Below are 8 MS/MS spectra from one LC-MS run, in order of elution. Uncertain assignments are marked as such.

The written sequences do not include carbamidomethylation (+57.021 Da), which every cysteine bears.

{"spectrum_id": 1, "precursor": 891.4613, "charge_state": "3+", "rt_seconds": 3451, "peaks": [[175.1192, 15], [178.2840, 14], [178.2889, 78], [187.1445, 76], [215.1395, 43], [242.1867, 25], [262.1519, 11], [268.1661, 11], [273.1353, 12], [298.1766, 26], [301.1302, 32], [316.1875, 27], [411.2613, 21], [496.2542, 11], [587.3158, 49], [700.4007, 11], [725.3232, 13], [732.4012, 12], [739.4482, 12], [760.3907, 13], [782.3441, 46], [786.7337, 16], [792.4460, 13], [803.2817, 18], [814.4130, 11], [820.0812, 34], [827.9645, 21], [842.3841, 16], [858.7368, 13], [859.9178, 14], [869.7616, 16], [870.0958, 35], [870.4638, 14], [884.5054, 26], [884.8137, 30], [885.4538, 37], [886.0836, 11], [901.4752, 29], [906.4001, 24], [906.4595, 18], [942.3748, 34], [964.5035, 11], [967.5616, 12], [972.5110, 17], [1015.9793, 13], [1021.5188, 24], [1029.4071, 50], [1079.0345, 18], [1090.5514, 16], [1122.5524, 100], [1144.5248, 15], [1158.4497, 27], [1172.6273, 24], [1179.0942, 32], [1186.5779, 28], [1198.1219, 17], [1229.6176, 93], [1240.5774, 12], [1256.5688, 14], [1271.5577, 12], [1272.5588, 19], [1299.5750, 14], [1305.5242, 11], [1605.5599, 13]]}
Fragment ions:
| m/z | ion |
|---|---|
| 739.4482 | y_7 |
| 967.5616 | y_9 +ID |
| 964.5035 | y_18++ |
| 1021.5188 | y_19++ +N |
| 1079.0345 | y_20++ +D |
| 1122.5524 | y_21++ +S |
| 1179.0942 | y_22++ +I |
| 1229.6176 | y_23++ +T |
| 820.0812 | y_23+++ |
| 215.1395 | b_2 +TL |
| 316.1875 | b_3 +T |
| 1090.5514 | y_21-CH4SO++ |
| 298.1766 | b_3-H2O |
| 411.2613 | b_4-H2O |
| 187.1445 | a_2 |
| 885.4538 | p-H2O+++ |
What it could be:
* TLTISDNGVGM(ox)TRDEVIDHLGTIAK (highly likely)
Molecular formula: C112H190N32O41S | Share of listed intensity explained: 37% | Source protein: Chaperone protein HtpG (htpG, P0A6Z5) | Location: 75-99

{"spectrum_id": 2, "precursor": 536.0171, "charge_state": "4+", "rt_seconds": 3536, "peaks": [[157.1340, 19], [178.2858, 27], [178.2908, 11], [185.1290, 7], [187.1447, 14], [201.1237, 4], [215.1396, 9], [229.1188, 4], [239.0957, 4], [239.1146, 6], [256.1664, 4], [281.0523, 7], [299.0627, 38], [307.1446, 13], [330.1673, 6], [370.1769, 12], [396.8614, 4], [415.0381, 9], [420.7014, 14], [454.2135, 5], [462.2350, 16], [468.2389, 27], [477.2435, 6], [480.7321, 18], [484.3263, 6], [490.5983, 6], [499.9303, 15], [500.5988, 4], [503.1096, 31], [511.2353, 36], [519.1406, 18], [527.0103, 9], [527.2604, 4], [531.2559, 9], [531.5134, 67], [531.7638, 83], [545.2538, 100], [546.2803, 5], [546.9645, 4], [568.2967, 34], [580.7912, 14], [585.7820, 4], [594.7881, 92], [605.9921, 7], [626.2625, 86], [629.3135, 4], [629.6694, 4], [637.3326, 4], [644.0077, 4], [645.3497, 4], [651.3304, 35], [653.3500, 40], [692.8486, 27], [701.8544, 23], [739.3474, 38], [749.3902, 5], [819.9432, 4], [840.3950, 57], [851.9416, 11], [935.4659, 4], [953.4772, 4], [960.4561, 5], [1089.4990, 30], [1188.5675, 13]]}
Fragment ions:
| m/z | ion |
|---|---|
| 307.1446 | y_2 +CK |
| 454.2135 | y_3 +F |
| 511.2353 | y_4 +G |
| 626.2625 | y_5 +D |
| 739.3474 | y_6 +L |
| 370.1769 | y_6++ |
| 840.3950 | y_7 +T |
| 420.7014 | y_7++ |
| 953.4772 | y_8 +L |
| 477.2435 | y_8++ |
| 462.2350 | y_16++++ |
| 239.1146 | b_2 +TH |
| 546.2803 | b_5 +GLH |
| 645.3497 | b_6 +V |
| 960.4561 | b_9 +DAE |
| 480.7321 | b_9++ |
| 1089.4990 | b_10 +E |
| 545.2538 | b_10++ |
| 1188.5675 | b_11 +V |
| 594.7881 | b_11++ |
| 396.8614 | b_11+++ |
| 651.3304 | b_12++ +L |
| 701.8544 | b_13++ +T |
| 468.2389 | b_13+++ |
| 935.4659 | y_8-H2O |
| 585.7820 | b_11-H2O++ |
| 692.8486 | b_13-H2O++ |
| 749.3902 | b_14-H2O++ |
| 531.5134 | p-H2O++++ |
| 531.7638 | p-NH3++++ |
| 187.1447 | internal LT-CO |
| 201.1237 | internal EV-CO |
| 215.1396 | internal LT |
| 229.1188 | internal EV |
| 330.1673 | internal TLD |
What it could be:
* THGLHVDAEEVLTLDGFCK (almost certain)
Molecular formula: C93H145N25O31S | Share of listed intensity explained: 71% | Source protein: Exoribonuclease 2 (rnb, Q8X7D6) | Location: 433-451

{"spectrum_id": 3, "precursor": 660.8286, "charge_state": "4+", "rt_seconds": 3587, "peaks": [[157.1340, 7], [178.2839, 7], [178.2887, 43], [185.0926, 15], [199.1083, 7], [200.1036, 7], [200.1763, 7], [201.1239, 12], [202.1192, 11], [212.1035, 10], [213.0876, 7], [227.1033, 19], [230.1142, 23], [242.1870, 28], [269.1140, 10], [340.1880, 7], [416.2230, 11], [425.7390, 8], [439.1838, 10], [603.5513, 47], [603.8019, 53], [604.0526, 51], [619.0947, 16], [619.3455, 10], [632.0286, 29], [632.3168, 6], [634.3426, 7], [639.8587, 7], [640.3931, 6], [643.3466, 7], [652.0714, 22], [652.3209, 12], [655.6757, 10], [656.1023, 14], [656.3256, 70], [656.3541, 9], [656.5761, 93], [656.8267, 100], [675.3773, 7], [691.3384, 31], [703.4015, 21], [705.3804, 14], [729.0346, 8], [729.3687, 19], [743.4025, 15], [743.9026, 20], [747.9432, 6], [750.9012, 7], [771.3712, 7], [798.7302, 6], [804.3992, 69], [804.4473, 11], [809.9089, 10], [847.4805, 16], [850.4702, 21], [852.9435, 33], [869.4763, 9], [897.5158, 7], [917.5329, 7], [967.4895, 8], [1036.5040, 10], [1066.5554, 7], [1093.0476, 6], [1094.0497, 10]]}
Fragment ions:
| m/z | ion |
|---|---|
| 703.4015 | y_6 |
| 850.4702 | y_7 +F |
| 425.7390 | y_7++ |
| 852.9435 | y_14++ |
| 1036.5040 | y_17++ +GYM(ox) |
| 691.3384 | y_17+++ |
| 1093.0476 | y_18++ +I |
| 729.0346 | y_18+++ |
| 603.5513 | y_20++++ +PE |
| 230.1142 | b_2 +QT |
| 212.1035 | b_2-H2O |
| 213.0876 | b_2-NH3 |
| 439.1838 | b_4-NH3 |
| 771.3712 | b_7-H2O |
| 202.1192 | a_2 |
| 656.3256 | p-H2O++++ |
| 656.5761 | p-NH3++++ |
| 340.1880 | internal PEI |
| 603.8019 | y_20++++ iso1 |
| 604.0526 | y_20++++ iso2 |
| 656.8267 | p-NH3++++ iso1 |
| 729.3687 | y_18+++ iso1 |
What it could be:
* QTPEIGYM(ox)PGHLTWYFGEELKK (highly likely)
Molecular formula: C123H178N28O35S | Share of listed intensity explained: 54% | Source protein: Protein/nucleic acid deglycase HchA (hchA, Q8XB78) | Location: 216-237

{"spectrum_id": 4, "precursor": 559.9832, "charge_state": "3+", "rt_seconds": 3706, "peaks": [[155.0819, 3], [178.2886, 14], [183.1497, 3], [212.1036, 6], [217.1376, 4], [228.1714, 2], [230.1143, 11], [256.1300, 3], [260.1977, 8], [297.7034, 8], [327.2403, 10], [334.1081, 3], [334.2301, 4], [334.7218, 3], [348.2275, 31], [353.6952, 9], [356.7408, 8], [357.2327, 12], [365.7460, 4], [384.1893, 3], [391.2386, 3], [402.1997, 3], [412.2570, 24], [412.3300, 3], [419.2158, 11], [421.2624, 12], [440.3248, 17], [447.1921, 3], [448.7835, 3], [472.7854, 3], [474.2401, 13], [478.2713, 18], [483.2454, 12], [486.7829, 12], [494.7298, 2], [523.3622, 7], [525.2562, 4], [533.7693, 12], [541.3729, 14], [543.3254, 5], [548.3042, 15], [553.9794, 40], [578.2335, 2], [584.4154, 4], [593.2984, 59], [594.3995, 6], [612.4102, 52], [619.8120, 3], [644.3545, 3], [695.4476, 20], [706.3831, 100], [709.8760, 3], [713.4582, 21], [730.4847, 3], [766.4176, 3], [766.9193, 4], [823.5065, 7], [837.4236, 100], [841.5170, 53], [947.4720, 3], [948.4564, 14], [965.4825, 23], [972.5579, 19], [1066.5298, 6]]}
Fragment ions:
| m/z | ion |
|---|---|
| 260.1977 | y_2 +IK |
| 391.2386 | y_3 +M |
| 478.2713 | y_4 +S |
| 593.2984 | y_5 +D |
| 706.3831 | y_6 +L |
| 353.6952 | y_6++ |
| 837.4236 | y_7 +M |
| 419.2158 | y_7++ |
| 965.4825 | y_8 +Q |
| 483.2454 | y_8++ |
| 1066.5298 | y_9 +T |
| 533.7693 | y_9++ |
| 619.8120 | y_11++ +TA |
| 228.1714 | b_2 +KV |
| 327.2403 | b_3 +V |
| 440.3248 | b_4 +I |
| 541.3729 | b_5 +T |
| 612.4102 | b_6 +A |
| 713.4582 | b_7 +T |
| 357.2327 | b_7++ |
| 841.5170 | b_8 +Q |
| 421.2624 | b_8++ |
| 972.5579 | b_9 +M |
| 486.7829 | b_9++ |
| 543.3254 | b_10++ +L |
| 644.3545 | b_12++ +DS |
| 709.8760 | b_13++ +M |
| 766.4176 | b_14++ +I |
| 947.4720 | y_8-H2O |
| 948.4564 | y_8-NH3 |
| 474.2401 | y_8-H2O++ |
| 525.2562 | y_9-NH3++ |
| 523.3622 | b_5-H2O |
| 594.3995 | b_6-H2O |
| 297.7034 | b_6-H2O++ |
| 695.4476 | b_7-H2O |
| 348.2275 | b_7-H2O++ |
| 823.5065 | b_8-H2O |
| 412.2570 | b_8-H2O++ |
| 412.3300 | a_4 |
| 584.4154 | a_6 |
| 553.9794 | p-H2O+++ |
| 212.1036 | internal TQ-H2O |
| 230.1143 | internal TQ |
| 334.1081 | internal DSM |
| 402.1997 | internal TATQ |
| 447.1921 | internal MLDS |
| 766.9193 | b_14++ iso1 |
What it could be:
* KVVITATQMLDSMIK (almost certain)
Molecular formula: C73H132N18O22S2 | Share of listed intensity explained: 91% | Source protein: Pyruvate kinase I (pykF, P0AD62) | Location: 272-286

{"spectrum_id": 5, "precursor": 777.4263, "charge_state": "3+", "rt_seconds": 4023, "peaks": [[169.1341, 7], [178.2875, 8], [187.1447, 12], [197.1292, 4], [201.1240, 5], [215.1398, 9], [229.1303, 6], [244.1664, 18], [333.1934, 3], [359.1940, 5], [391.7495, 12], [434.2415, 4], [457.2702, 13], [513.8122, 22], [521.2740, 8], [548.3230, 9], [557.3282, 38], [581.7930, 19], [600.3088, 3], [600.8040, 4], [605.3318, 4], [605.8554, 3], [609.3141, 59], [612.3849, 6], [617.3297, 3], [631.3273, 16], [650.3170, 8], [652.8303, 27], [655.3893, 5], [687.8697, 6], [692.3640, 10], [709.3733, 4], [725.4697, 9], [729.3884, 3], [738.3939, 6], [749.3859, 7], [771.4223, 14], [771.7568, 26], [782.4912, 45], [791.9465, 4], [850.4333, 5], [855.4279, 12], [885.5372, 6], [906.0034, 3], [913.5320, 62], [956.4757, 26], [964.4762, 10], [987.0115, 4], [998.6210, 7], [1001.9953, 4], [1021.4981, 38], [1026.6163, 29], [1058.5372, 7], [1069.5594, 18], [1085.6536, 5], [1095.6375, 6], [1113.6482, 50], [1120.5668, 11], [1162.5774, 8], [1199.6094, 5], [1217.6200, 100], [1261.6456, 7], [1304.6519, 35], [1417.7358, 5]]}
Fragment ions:
| m/z | ion |
|---|---|
| 333.1934 | y_2 +WK |
| 434.2415 | y_3 +T |
| 521.2740 | y_4 +S |
| 650.3170 | y_5 +E |
| 749.3859 | y_6 +V |
| 850.4333 | y_7 +T |
| 964.4762 | y_8 +N |
| 1021.4981 | y_9 +G |
| 1120.5668 | y_10 +V |
| 1217.6200 | y_11 +P |
| 609.3141 | y_11++ |
| 1304.6519 | y_12 +S |
| 652.8303 | y_12++ |
| 1417.7358 | y_13 +L |
| 709.3733 | y_13++ |
| 612.3849 | b_6 |
| 725.4697 | b_7 +L |
| 782.4912 | b_8 +G |
| 391.7495 | b_8++ |
| 913.5320 | b_9 +M |
| 457.2702 | b_9++ |
| 1026.6163 | b_10 +L |
| 513.8122 | b_10++ |
| 1113.6482 | b_11 +S |
| 557.3282 | b_11++ |
| 605.8554 | b_12++ +P |
| 655.3893 | b_13++ +V |
| 1199.6094 | y_11-H2O |
| 600.3088 | y_11-H2O++ |
| 600.8040 | y_11-NH3++ |
| 1095.6375 | b_11-H2O |
| 548.3230 | b_11-H2O++ |
| 885.5372 | a_9 |
| 998.6210 | a_10 |
| 1085.6536 | a_11 |
| 771.4223 | p-H2O+++ |
| 771.7568 | p-NH3+++ |
| 169.1341 | internal PV-CO |
| 197.1292 | internal PV |
| 201.1240 | internal VT |
What it could be:
* RVVVTGLGMLSPVGNTVESTWK (almost certain)
Molecular formula: C103H172N28O31S | Share of listed intensity explained: 77% | Source protein: 3-oxoacyl-[acyl-carrier-protein] synthase 2 (fabF, P0AAI7) | Location: 5-26
Another precursor seems to contribute: TLLNDKGYQEVITYSFVDPK, charge 3, m/z 777.40; its peaks: b_2 215.1398, y_2 244.1664, y_3 359.1940, y_5 605.3318, y_6 692.3640, y_7 855.4279, y_8 956.4757, y_9 1069.5594, b_10 1162.5774, b_11 1261.6456

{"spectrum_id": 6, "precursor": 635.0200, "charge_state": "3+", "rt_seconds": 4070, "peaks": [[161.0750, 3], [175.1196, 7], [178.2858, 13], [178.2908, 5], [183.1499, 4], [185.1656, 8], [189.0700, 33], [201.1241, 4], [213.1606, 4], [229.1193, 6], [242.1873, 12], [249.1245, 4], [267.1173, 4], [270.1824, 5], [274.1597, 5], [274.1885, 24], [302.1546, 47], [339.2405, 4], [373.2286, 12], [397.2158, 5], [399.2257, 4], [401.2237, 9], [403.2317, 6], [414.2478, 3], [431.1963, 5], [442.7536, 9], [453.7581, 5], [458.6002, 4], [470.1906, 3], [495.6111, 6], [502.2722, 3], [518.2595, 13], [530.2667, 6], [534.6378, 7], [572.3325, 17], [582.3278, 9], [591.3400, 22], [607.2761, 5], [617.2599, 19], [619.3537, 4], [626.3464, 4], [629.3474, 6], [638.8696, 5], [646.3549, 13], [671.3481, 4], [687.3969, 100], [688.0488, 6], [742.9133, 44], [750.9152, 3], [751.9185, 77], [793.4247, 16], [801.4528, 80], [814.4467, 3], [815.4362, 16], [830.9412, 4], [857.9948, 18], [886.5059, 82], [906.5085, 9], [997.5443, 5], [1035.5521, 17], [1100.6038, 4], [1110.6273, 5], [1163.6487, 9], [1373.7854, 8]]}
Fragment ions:
| m/z | ion |
|---|---|
| 175.1196 | y_1 +R |
| 274.1885 | y_2 +V |
| 403.2317 | y_3 +E |
| 518.2595 | y_4 +D |
| 646.3549 | y_5 +K |
| 793.4247 | y_6 +F |
| 397.2158 | y_6++ |
| 906.5085 | y_7 +L |
| 453.7581 | y_7++ |
| 1035.5521 | y_8 +E |
| 1163.6487 | y_9 +K |
| 582.3278 | y_9++ |
| 638.8696 | y_10++ +L |
| 1373.7854 | y_11 +P |
| 687.3969 | y_11++ |
| 751.9185 | y_12++ +E |
| 801.4528 | y_13++ +V |
| 534.6378 | y_13+++ |
| 857.9948 | y_14++ +L |
| 572.3325 | y_14+++ |
| 886.5059 | y_15++ +G |
| 591.3400 | y_15+++ |
| 189.0700 | b_2 +MG |
| 302.1546 | b_3 +L |
| 401.2237 | b_4 +V |
| 530.2667 | b_5 +E |
| 997.5443 | b_9 |
| 1110.6273 | b_10 +L |
| 629.3474 | b_11++ +F |
| 750.9152 | b_13++ +KD |
| 815.4362 | b_14++ +E |
| 742.9133 | y_12-H2O++ |
| 161.0750 | a_2 |
| 274.1597 | a_3 |
| 373.2286 | a_4 |
| 502.2722 | a_5 |
| 185.1656 | internal LV-CO |
| 201.1241 | internal VE-CO |
| 213.1606 | internal LV |
| 229.1193 | internal VE |
| 242.1873 | internal LK |
| 270.1824 | internal GLV |
| 339.2405 | internal PLK |
| 399.2257 | internal GLVE |
What it could be:
* MGLVEPLKELFKDEVR (almost certain)
Molecular formula: C86H143N21O25S | Share of listed intensity explained: 88% | Source protein: GMP synthase [glutamine-hydrolyzing] (guaA, P64295) | Location: 370-385

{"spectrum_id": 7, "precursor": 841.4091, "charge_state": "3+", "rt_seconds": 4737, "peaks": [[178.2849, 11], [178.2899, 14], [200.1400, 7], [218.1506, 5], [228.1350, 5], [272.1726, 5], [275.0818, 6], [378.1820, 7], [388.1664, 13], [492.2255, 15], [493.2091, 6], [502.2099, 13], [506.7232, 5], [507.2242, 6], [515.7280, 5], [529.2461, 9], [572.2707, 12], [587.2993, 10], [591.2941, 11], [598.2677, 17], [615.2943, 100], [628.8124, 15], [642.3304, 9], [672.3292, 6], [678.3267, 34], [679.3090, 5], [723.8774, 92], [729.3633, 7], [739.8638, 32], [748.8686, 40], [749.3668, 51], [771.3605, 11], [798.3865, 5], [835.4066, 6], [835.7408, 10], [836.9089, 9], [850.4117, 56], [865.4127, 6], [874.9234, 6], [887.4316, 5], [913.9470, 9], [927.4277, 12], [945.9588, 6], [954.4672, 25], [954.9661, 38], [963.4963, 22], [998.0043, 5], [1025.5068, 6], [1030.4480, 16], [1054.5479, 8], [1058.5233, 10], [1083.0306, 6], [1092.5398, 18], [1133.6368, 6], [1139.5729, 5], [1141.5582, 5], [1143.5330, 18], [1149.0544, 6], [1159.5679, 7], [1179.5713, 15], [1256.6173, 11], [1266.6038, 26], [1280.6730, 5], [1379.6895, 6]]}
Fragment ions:
| m/z | ion |
|---|---|
| 1280.6730 | y_11 |
| 874.9234 | y_15++ |
| 1025.5068 | y_18++ +STI |
| 1179.5713 | b_21-H2O++ |
| 835.4066 | p-H2O+++ |
| 835.7408 | p-NH3+++ |
What it could be:
* NMLNSTISMSYPDVVIACIEHK (about even)

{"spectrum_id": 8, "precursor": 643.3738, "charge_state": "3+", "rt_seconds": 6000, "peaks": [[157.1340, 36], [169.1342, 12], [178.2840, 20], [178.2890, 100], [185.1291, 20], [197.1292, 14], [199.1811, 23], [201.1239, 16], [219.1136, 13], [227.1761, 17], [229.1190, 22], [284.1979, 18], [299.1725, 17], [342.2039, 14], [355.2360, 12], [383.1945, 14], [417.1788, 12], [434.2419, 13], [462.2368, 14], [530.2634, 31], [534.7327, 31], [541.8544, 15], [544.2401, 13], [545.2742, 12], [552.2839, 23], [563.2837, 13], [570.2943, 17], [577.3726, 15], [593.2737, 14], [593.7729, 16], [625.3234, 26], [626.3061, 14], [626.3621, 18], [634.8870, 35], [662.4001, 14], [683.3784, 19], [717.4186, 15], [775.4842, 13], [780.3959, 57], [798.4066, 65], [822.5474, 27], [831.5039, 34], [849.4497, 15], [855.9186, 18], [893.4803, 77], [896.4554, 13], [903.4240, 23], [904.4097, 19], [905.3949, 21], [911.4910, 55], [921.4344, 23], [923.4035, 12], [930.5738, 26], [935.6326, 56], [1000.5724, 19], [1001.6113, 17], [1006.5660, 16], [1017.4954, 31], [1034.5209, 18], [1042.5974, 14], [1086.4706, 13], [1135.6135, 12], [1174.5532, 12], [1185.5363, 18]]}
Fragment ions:
| m/z | ion |
|---|---|
| 662.4001 | y_5 |
| 775.4842 | y_6 +L |
| 227.1761 | b_2 +LL |
| 683.3784 | b_6 |
| 893.4803 | b_8-NH3 |
| 1135.6135 | b_11-H2O |
| 199.1811 | a_2 |
What it could be:
* LLNLNDVQSGVLNIIFR (highly likely)
Molecular formula: C87H146N24O25 | Share of listed intensity explained: 12% | Source protein: Uncharacterized protein YjgR (yjgR, P39342) | Location: 123-139

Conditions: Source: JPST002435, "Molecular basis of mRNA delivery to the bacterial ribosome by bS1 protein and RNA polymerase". The specimen is from Escherichia coli. Sample details: fraction: peptide SEC fraction 8. The proteins were cleaved with trypsin. Instrument: Orbitrap Fusion Lumos; fragmentation: HCD.